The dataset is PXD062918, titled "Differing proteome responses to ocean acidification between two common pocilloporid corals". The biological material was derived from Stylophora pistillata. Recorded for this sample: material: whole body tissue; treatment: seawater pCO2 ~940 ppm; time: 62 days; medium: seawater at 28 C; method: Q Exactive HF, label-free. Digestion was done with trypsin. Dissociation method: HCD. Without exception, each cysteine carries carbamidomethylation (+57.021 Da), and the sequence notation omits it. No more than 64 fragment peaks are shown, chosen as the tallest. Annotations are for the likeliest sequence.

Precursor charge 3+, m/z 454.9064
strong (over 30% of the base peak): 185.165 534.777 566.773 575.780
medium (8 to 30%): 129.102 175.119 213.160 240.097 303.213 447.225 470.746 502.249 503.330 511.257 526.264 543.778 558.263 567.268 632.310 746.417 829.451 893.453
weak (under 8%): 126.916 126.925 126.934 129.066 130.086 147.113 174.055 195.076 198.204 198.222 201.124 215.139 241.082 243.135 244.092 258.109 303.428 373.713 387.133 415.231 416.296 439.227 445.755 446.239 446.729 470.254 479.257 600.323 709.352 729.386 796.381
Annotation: 175.12: y(1), 185.17: a(2), 201.12: int SL, 213.16: b(2), 215.14: int IE-CO, 240.10: int EQ-H2O, 243.14: int IE, 244.09: int NE, 258.11: int EQ, 303.21: y(2), 373.71: y(6) 2+, 415.23: y(7)-CH4SO 2+, 416.30: y(3), 447.23: y(7) 2+, 470.25: b(4), 479.26: y(8)-CH4SO 2+, 502.25: y(8)-H2O 2+, 503.33: y(4), 511.26: y(8) 2+, 543.78: y(9)-CH4SO 2+, 566.77: y(9)-H2O 2+, 567.27: y(9)-NH3 2+, 575.78: y(9) 2+, 600.32: y(10)-CH4SO 2+, 632.31: y(10) 2+, 729.39: y(6)-NH3, 746.42: y(6), 796.38: b(7)-CH4SO, 829.45: y(7)-CH4SO, 893.45: y(7)
Suggested sequence: VIEQM(ox)NESLKR
Reliability: confident, 99%
Modifications: oxidation on M5 | Precursor mass error: +0.1 ppm | Bond coverage: 9 of 10 | Neutral mass: 1361.697 Da | Order not shown by the fragments: N6-E7